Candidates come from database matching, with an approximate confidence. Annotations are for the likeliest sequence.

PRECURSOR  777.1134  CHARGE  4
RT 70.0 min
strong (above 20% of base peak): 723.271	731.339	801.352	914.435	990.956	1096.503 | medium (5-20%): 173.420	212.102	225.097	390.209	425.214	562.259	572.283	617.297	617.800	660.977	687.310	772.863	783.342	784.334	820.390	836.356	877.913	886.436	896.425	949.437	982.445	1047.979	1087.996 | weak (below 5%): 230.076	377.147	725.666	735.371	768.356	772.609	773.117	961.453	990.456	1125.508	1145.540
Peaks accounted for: y3 (390.209), y5 (562.259), y6 (723.271), y7 (836.356), y8 (949.437), y13 2+ (820.390), y14 2+ (877.913), y16 2+ (990.956), y16 3+ (660.977), y17 2+ (1047.979), y18 2+ (1096.503), y18 3+ (731.339), b2 (225.097), b4 (425.214), b5 (572.283), b6 (687.310), b7 (801.352), b8 (914.435), y16-NH3 2+ (982.445), y18-NH3 2+ (1087.996), b7-H2O (783.342), b8-H2O (896.425), a8 (886.436), parent-H2O 4+ (772.609), parent-NH3 4+ (772.863), internal PN (212.102), internal DN (230.076), internal FDN (377.147), parent-NH3 4+ 13C (773.117)
Call: HSTVFDNLPNPEDRKNYELLC[Carboxymethyl]GDNTR
Match probability: 0.99
Theoretical neutral mass: 3104.4258 Da | Error: -0.4 ppm | Share of listed intensity explained: 88% | Backbone bonds with an ion: 15 of 25 | Protein match: Serotransferrin (TF, Q29443) | Taxon: Bos taurus | Stretches of unproven order: H1-S2, T3-V4, P11-E12, R14-E18, G22-D23, N24-R26

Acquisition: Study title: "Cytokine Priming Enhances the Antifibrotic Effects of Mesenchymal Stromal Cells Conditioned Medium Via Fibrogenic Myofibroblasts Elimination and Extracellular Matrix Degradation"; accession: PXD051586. Sample organism: Homo sapiens. Recorded for this sample: strain: adipose-derived mesenchymal stromal cells; material: conditioned medium; treatment: none (resting); extract: proteins retained on 3 kDa filter. For digestion, trypsin was used. Data acquired on Orbitrap Fusion.